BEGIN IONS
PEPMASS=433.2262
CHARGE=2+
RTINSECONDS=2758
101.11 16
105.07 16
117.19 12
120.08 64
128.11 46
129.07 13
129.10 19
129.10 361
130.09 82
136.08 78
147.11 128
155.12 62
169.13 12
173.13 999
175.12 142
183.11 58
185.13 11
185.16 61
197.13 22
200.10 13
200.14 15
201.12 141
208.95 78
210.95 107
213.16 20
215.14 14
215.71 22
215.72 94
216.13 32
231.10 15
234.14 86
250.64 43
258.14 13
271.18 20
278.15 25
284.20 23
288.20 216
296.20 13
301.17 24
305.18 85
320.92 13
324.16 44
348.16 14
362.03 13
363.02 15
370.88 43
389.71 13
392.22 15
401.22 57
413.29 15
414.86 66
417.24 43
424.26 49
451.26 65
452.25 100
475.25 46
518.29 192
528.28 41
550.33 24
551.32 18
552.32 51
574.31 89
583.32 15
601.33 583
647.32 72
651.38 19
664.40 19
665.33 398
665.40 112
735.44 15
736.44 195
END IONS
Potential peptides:
* SIM[+15.9949]TEIR | high
Mods: oxidation on M3 | Chemical formula: C35H64N10O13S | Bond coverage: 6 of 6 | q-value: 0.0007 | Measured neutral mass: 864.438 Da | Stretches of unproven order: none
Matched peaks:
- 175.12: y_1
- 288.20: y_2
- 417.24: y_3
- 518.29: y_4
- 665.33: y_5
- 389.71: y_6++
- 201.12: b_2
- 348.16: b_3
- 271.18: y_2-NH3
- 250.64: y_4-H2O++
- 601.33: y_5-CH4SO
- 647.32: y_5-H2O
- 324.16: y_5-H2O++
- 183.11: b_2-H2O
- 173.13: a_2
- 401.22: precursor-CH4SO++
- 231.10: internal-TE

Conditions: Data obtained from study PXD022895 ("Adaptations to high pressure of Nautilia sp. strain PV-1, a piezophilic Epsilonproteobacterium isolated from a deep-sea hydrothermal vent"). Sampled organism(s): Nautilia sp. PV-1. The sample: strain: PV-1; material: cells; genome: NZ_CP026530. Digestion enzyme: trypsin. Data acquired on Q Exactive HF.